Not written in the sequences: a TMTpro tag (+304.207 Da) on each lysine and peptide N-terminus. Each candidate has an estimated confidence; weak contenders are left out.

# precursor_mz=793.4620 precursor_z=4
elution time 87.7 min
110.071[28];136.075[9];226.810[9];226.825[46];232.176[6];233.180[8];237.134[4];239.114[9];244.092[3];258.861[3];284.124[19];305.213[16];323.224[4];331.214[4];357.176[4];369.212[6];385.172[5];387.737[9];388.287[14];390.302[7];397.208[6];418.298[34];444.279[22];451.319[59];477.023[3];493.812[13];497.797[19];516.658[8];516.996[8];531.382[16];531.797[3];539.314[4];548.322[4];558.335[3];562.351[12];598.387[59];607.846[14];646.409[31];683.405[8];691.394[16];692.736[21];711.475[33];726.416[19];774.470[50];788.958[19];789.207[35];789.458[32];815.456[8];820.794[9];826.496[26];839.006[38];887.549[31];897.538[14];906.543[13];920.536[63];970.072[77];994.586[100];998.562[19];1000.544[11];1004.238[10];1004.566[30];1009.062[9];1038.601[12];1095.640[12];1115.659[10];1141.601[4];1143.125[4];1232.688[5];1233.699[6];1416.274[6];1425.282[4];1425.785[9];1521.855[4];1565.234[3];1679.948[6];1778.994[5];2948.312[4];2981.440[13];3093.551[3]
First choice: IIDQLVEKEYVHTPADLFK
Match probability: 99%
PTMs: only the fixed ones
Formula: C129[13C]21H239N27[15N]6O40
Share of listed intensity explained: 74%
Bonds covered: 16 of 18
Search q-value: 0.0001
Residues whose order the peaks leave open: V6-E7, K8-E9
Annotated peaks: {"994.586": "y6", "970.072": "b11^2", "920.536": "b10^2", "451.319": "y1", "598.387": "y2", "774.470": "b4", "839.006": "b9^2", "789.207": "prec-NH3^4", "418.298": "b1", "711.475": "y3", "789.458": "prec-NH3^4 iso1", "646.409": "b3", "887.549": "b5", "110.071": "imm H", "826.496": "y4", "692.736": "b12^3", "726.416": "b13^3", "788.958": "prec-H2O^4", "497.797": "y6^2", "284.124": "internal PAD", "531.382": "b2", "691.394": "internal EKE", "305.213": "tag ion", "607.846": "y8-H2O^2", "897.538": "y5", "1095.640": "y7", "1038.601": "b12^2", "562.351": "internal EK", "1115.659": "b7", "820.794": "b16^3", "239.114": "internal HT", "136.075": "imm Y", "390.302": "a1", "397.208": "internal PADL", "1233.699": "y8 iso1", "1232.688": "y8", "385.172": "internal TPAD", "548.322": "y7^2", "357.176": "internal IDQ", "539.314": "y7-H2O^2", "237.134": "internal VH", "244.092": "internal DQ"}

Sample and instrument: The proteins were cleaved with trypsin. Source instrument: Orbitrap Fusion Lumos.